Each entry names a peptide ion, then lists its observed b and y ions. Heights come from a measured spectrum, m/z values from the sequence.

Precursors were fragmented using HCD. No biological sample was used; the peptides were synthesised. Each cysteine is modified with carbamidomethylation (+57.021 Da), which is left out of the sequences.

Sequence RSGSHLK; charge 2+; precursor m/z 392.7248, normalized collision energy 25
147.113(43) y1
260.197(27) y2
263.130(62) b5++
319.672(25) b6++
388.194(5) b4
525.253(100) b5
628.341(3) y6
638.337(56) b6

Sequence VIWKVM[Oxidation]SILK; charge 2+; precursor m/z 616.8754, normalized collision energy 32
147.113(29) y1
213.160(34) b2
260.197(22) y2
373.281(2) y3
399.239(6) b3
417.760(9) y7++
430.739(1) b7++
460.313(8) y4
510.799(100) y8++
527.334(4) b4
567.341(26) y9++
607.348(17) y5
626.402(5) b5
706.417(55) y6
773.438(3) b6
834.512(42) y7
860.470(4) b7
973.554(5) b8
1020.591(62) y8
1086.638(2) b9
1133.675(2) y9

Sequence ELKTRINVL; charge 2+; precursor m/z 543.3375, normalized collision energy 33
132.102(18) y1
231.170(15) y2
243.134(8) b2
371.229(3) b3
371.235(3) b6++
422.274(39) y7++
428.256(18) b7++
477.790(17) b8++
478.816(18) y8++
614.398(22) y5
628.378(4) b5
715.446(100) y6
741.462(6) b6
843.541(99) y7
855.505(24) b7
954.573(10) b8
956.625(5) y8

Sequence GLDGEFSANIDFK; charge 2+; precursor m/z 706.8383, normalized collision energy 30
147.113(14) y1
171.113(37) b2
286.140(21) b3
294.181(35) y2
343.161(10) b4
409.208(31) y3
471.240(2) y8++
472.204(7) b5
522.292(12) y4
636.335(20) y5
707.372(29) y6
794.404(77) y7
941.473(100) y8
1070.515(12) y9
1127.537(30) y10
1242.564(33) y11

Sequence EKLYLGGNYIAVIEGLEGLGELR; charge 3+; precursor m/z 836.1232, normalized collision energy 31
175.119(12) y1
258.145(4) b2
288.203(23) y2
417.246(11) y3
474.267(51) y4
519.766(9) b9++
534.292(4) b4
587.351(19) y5
611.827(19) b11++
644.373(88) y6
647.376(13) b5
661.361(21) b12++
773.415(68) y7
875.462(7) b8
886.499(22) y8
943.521(100) y9
1038.526(13) b9
1072.563(77) y10
1151.609(7) b10
1185.647(39) y11
1222.647(24) b11
1284.716(13) y12
1321.715(28) b12
1355.753(14) y13
1434.799(6) b13

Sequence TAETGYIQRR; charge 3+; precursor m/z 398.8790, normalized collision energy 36
173.092(78) b2
175.119(81) y1
230.143(3) y3++
286.685(9) y4++
302.135(3) b3
331.220(3) y2
368.217(12) y5++
396.727(38) y6++
447.251(100) y7++
459.279(8) y3
511.773(65) y8++
547.291(44) y9++
572.363(8) y4
735.426(4) y5
792.448(10) y6
893.495(3) y7

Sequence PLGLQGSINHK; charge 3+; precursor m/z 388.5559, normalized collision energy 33
147.113(65) y1
211.144(44) b2
268.166(100) b3
284.172(45) y2
299.669(9) y5++
328.180(5) y6++
381.250(54) b4
398.215(55) y3
448.751(9) y8++
477.262(6) y9++
511.299(27) y4
598.331(25) y5
655.352(68) y6
783.411(9) y7

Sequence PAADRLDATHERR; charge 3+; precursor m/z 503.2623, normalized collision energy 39
166.114(32) y2++
169.097(17) b2
175.119(62) y1
230.635(2) y3++
240.134(3) b3
256.135(1) b5++
299.164(11) y4++
312.677(1) b6++
331.220(12) y2
349.688(5) y5++
355.161(4) b4
370.190(5) b7++
385.207(100) y6++
405.709(1) b8++
442.720(3) y7++
456.233(2) b9++
460.263(6) y3
499.262(11) y8++
511.262(6) b5
524.762(2) b10++
577.313(5) y9++
589.283(3) b11++
597.322(4) y4
624.346(2) b6
634.826(1) y10++
667.334(14) b12++
670.345(5) y11++
705.863(10) y12++
739.373(34) b7
769.406(4) y6
810.410(4) b8
884.433(1) y7
911.458(5) b9
997.517(1) y8
1048.517(1) b10
1177.560(4) b11

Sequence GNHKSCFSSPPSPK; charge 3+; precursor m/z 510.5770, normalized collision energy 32
147.113(13) y1
172.072(7) b2
244.166(48) y2
263.155(26) y5++
306.671(4) y6++
309.131(6) b3
331.198(6) y3
342.648(6) b6++
416.182(14) b7++
428.250(22) y4
437.226(4) b4
459.698(12) b8++
503.214(16) b9++
524.258(6) b5
525.303(100) y5
551.740(5) b10++
600.267(2) b11++
611.300(13) y11++
612.335(42) y6
643.783(7) b12++
679.830(20) y12++
684.288(4) b6
699.367(45) y7
831.357(4) b7
846.436(10) y8
918.389(3) b8
1005.421(5) b9
1093.498(3) y10

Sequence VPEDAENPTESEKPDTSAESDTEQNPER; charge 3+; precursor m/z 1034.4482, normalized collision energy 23
175.119(12) y1
197.128(24) b2
304.162(3) y2
326.171(21) b3
401.214(33) y3
441.198(25) b4
512.235(22) b5
515.257(17) y4
538.236(2) y9++
641.278(41) b6
643.316(19) y5
681.792(1) y12++
713.820(2) b13++
732.316(2) y13++
755.321(63) b7
762.347(3) b14++
772.358(10) y6
819.860(28) b15++
838.356(52) y15++
852.373(3) b8
870.384(4) b16++
873.406(32) y7
902.403(31) y16++
913.900(6) b17++
949.419(8) b18++
953.421(4) b9
966.924(8) y17++
988.433(15) y8
1010.440(49) y18++
1013.940(22) b19++
1057.456(7) b20++
1074.962(9) y19++
1075.465(50) y9
1082.464(22) b10
1114.969(15) b21++
1125.486(8) y20++
1165.493(15) b22++
1169.496(4) b11
1174.012(100) y21++
1204.508(24) y10
1230.014(4) b23++
1231.033(45) y22++
1275.545(14) y11
1294.044(6) b24++
1295.555(20) y23++
1298.538(24) b12
1331.073(21) y24++
1351.065(7) b25++
1362.577(8) y12
1388.587(25) y25++
1426.633(11) b13
1453.108(31) y26++
1463.625(18) y13
1464.113(4) b27++
1501.635(9) y27++
1578.651(3) y14
1675.704(36) y15
1803.799(2) y16

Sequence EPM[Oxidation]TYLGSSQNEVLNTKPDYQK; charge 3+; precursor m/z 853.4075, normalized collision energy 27
147.113(7) y1
227.103(5) b2
438.235(9) y3
650.314(29) y5
778.409(12) y6
832.418(18) y14++
875.934(14) y15++
879.457(7) y7
904.445(100) y16++
960.987(85) y17++
993.500(16) y8
1042.518(30) y18++
1093.042(19) y19++
1106.584(9) y9
1166.560(6) y20++

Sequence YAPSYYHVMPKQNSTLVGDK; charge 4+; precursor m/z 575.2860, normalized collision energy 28
147.113(5) y1
235.108(28) b2
262.140(1) y2
319.161(7) y3
418.230(6) y4
481.251(1) y9++
518.608(2) y14+++
531.314(4) y5
545.299(2) y10++
572.963(1) y15+++
593.825(19) y11++
627.317(7) y16+++
627.638(5) b16+++
632.361(3) y6
656.328(17) y17+++
659.345(13) y12++
688.679(100) y18+++
708.879(6) y13++
712.358(8) y19+++
719.393(4) y7
777.409(9) y14++
833.436(7) y8
858.941(6) y15++
940.472(8) y16++
940.954(7) b16++
961.495(5) y9
983.988(10) y17++
1089.590(1) y10
1186.643(5) y11
1317.683(1) y12

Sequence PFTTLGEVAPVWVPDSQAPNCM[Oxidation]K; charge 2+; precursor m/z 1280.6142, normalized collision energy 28
245.128(4) b2
294.148(1) y2
346.176(9) b3
447.224(10) b4
454.179(3) y3
560.308(13) b5
617.329(4) b6
665.275(39) y5
736.312(13) y6
746.372(34) b7
845.440(44) b8
916.477(61) b9
951.402(15) y8
1013.530(5) b10
1066.429(3) y9
1112.599(13) b11
1163.482(100) y10
1262.550(27) y11
1298.678(12) b12
1397.746(23) b13
1448.630(19) y12
1644.751(69) y14
1715.788(28) y15
1814.856(5) y16
1895.954(3) b18